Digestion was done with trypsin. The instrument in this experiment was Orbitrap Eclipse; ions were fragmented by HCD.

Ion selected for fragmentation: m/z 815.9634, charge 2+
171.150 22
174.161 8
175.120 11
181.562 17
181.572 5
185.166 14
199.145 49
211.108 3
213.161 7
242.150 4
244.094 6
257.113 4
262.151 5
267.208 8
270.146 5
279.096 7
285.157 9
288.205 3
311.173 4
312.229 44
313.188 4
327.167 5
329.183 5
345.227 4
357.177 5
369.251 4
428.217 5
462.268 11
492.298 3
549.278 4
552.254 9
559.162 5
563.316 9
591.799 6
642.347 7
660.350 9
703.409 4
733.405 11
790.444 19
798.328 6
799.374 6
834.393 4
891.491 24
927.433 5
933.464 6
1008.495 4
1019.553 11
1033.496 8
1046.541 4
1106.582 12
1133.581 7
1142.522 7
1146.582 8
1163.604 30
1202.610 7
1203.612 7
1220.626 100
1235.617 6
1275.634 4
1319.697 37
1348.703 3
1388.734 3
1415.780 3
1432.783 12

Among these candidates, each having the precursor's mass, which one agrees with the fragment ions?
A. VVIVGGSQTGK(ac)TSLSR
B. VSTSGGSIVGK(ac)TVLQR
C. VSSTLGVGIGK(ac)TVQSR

Answer: A, VVIVGGSQTGK(ac)TSLSR.

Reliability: 0.99
Assignments: y12 (1220.626), b2 (199.145), b3 (312.229), y13 (1319.697), y11 (1163.604), y8 (891.491), a2 (171.150), y7 (790.444), internal VI-CO (185.166), y14 (1432.783), y10 (1106.582), y9 (1019.553), y4 (462.268), y1 (175.120), y13++ (660.350), y5 (563.316), y11-NH3 (1146.582), internal VI (213.161), y12-H2O iso1 (1203.612), y12-H2O (1202.610), y2 (262.151), internal TGK(ac) (329.183), internal TGK(ac)-H2O (311.173), internal VIVG (369.251)